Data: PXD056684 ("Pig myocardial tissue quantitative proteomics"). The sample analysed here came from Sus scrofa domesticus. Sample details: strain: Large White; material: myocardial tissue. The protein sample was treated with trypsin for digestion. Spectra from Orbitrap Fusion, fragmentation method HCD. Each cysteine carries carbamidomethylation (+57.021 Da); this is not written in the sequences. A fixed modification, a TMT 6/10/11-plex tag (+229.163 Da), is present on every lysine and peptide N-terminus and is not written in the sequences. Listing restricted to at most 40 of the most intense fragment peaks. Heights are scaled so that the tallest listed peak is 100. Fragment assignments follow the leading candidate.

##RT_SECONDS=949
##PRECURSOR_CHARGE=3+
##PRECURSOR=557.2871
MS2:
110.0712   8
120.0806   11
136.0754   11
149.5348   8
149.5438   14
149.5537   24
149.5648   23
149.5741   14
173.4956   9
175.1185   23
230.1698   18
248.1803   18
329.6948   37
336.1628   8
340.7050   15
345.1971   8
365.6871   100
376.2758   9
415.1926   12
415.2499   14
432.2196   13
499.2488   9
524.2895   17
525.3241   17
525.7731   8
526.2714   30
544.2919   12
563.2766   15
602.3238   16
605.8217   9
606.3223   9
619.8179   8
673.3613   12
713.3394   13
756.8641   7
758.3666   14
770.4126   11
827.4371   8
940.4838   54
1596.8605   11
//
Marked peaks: 175.1185 y1 | 230.1698 tag ion | 365.6871 b5(2+) | 415.1926 y4-17 | 432.2196 y4 | 499.2488 b8(2+) | 563.2766 b10(2+) | 602.3238 y6 | 619.8179 b11(2+) | 673.3613 y7 | 713.3394 b5-17 | 770.4126 y8 | 827.4371 y9 | 940.4838 y10
Plausible peptides: {"GDRGDP[Oxidation]GPAGLP[Oxidation]GSR": "75%"}
Measured neutral mass: 1668.839 Da